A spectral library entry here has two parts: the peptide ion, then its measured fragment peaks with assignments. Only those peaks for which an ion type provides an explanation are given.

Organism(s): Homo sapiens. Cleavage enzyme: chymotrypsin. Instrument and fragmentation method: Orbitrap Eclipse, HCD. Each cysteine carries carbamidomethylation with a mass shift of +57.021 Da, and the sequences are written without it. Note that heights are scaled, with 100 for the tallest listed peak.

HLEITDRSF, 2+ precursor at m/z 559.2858
[
120.081;4 (imm F)
166.086;3 (y1)
187.144;3 (int IT-CO)
215.139;3 (int IT)
223.155;56 (a2)
243.135;4 (int LE)
251.150;54 (b2)
362.183;15 (b3-H2O)
380.194;8 (b3)
392.189;4 (y3-NH3)
409.220;15 (y3)
433.234;3 (b7++)
493.280;4 (b4)
550.282;5 (parent-H2O++)
625.296;15 (y5)
709.349;3 (b6)
738.380;27 (y6)
849.411;13 (y7-H2O)
867.421;100 (y7)
980.506;63 (y8)
]
Confidence: confident

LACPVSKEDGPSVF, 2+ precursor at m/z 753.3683
[
120.080;14 (imm F)
133.043;100 (imm C(cam))
157.133;17 (a2)
166.086;22 (y1)
185.128;29 (b2)
265.153;14 (y2)
317.164;17 (a3)
345.159;72 (b3)
357.161;16 (int CPV)
488.251;17 (y5-H2O)
656.326;31 (int PVSKED)
878.432;14 (y8)
965.460;26 (y9)
1057.494;14 (b10)
1161.577;94 (y11)
]
Confidence: confident